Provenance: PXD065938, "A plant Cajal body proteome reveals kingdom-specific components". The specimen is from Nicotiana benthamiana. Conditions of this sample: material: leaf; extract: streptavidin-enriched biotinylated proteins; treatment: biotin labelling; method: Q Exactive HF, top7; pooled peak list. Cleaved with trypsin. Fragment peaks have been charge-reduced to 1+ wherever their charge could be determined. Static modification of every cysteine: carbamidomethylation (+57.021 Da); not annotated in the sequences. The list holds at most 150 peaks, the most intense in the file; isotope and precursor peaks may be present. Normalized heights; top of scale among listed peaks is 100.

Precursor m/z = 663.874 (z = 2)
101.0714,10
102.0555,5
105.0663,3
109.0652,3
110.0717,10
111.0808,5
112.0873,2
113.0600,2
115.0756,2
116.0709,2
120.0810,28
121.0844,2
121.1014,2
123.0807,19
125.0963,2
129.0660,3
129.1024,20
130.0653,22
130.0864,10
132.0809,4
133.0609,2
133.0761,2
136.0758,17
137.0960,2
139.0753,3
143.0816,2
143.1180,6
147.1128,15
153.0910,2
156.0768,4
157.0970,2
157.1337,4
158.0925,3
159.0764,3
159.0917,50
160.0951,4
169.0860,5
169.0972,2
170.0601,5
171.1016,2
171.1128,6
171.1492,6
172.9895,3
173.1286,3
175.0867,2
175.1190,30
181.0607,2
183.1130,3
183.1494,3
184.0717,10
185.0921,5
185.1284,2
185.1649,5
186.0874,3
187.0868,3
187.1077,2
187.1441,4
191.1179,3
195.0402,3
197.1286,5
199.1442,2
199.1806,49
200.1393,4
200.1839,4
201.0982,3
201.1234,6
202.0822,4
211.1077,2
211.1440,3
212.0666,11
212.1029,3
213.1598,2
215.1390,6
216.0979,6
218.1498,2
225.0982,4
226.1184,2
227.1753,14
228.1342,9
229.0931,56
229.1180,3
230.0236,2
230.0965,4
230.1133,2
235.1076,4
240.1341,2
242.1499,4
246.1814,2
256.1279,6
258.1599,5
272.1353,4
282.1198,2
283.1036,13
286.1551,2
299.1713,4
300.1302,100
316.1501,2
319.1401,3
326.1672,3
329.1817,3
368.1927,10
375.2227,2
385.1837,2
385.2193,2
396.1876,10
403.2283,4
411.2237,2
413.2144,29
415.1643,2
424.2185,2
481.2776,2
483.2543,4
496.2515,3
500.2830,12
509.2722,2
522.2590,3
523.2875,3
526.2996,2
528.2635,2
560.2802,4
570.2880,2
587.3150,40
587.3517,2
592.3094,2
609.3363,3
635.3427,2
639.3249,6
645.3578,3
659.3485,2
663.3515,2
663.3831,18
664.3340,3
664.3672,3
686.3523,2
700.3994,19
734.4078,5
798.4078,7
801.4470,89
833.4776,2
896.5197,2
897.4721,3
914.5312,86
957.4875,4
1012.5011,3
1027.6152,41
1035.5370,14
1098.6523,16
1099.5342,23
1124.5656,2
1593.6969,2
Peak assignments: 175.1190 y_1, 403.2283 y_3, 500.2830 y_4, 587.3150 y_5, 700.3994 y_6, 801.4470 y_7, 914.5312 y_8, 1027.6152 y_9, 1098.6523 y_10, 229.0931 b_2, 300.1302 b_3, 413.2144 b_4, 526.2996 b_5, 158.0925 y_1-NH3, 385.2193 y_3-H2O, 483.2543 y_4-NH3, 570.2880 y_5-NH3, 896.5197 y_8-H2O, 212.0666 b_2-NH3, 282.1198 b_3-H2O, 283.1036 b_3-NH3, 396.1876 b_4-NH3, 509.2722 b_5-NH3, 609.3363 b_6-H2O, 201.0982 a_2, 272.1353 a_3, 157.0970 int. SP-CO, 157.1337 int. AL-CO, 173.1286 int. IS-CO, 183.1130 int. IS-H2O, 183.1494 int. PI-CO, 185.0921 int. SP, 185.1284 int. AL, 186.0874 int. NA, 187.1441 int. IT-CO, 197.1286 int. IT-H2O, 199.1806 int. LI-CO, 201.1234 int. IS, 211.1440 int. PI, 215.1390 int. IT, 227.1753 int. LI, 229.1180 int. ID, 299.1713 int. NAL, 112.0873 imm R-NH3, 200.1839 int. LI-CO 13C, 230.0965 b_2 13C
Likeliest peptide: NNALITISPIDR [high, 99%]
Modified residues: none; Chemical formula: C57H99N17O19; Intensity explained: 56%; Cleavages seen: 9 of 11; Observed mass: 1325.733 Da